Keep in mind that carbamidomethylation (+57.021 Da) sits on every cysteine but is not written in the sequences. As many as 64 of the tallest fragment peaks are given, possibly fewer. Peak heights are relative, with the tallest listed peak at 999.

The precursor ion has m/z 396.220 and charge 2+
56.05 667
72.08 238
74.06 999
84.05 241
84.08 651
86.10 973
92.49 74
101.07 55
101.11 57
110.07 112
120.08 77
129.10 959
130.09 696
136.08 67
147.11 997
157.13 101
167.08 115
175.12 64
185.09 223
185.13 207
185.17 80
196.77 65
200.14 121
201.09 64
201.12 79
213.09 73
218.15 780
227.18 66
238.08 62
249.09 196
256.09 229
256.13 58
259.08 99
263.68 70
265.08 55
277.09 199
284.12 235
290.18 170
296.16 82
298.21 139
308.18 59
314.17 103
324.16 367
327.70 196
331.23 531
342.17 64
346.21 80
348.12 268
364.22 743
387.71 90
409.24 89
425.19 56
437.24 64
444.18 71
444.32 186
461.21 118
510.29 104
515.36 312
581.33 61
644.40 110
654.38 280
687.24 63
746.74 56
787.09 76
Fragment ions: y(1) +K 147.11; y(2) +A 218.15; y(3) +I 331.23; y(4) +I 444.32; y(5) +A 515.36; y(6) +E 644.40; b(2) +M[+15.9949]E 277.09; b(3) +A 348.12; b(4) +I 461.21; y(1)-H2O 129.10; y(1)-NH3 130.09; y(2)-H2O 200.14; y(2)-NH3 201.12; b(2)-CH4SO 213.09; b(2)-H2O 259.08; b(3)-CH4SO 284.12; b(5)-CH4SO 510.29; b(6)-CH4SO 581.33; a(2) 249.09; precursor-CH4SO++ 364.22; precursor-NH3++ 387.71; int EAI-H2O 296.16; int AII 298.21; int EAI 314.17; E-H2O immonium 84.05; K-NH3 immonium 84.08; L/I immonium 86.10; K immonium 101.11
Putative peptide: M[+15.9949]EAIIAK
ID confidence: 99%
Theoretical neutral mass: 790.4259 Da
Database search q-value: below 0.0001
Taxon: Dicentrarchus labrax
Residues the ladder does not order: none

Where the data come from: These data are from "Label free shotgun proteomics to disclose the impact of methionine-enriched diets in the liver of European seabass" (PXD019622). The biological source of the sample is Dicentrarchus labrax. Conditions of this sample: material: liver; time: 85 days of feeding. Peptides were produced with trypsin as the protease. Measurements were performed with Q Exactive as the instrument.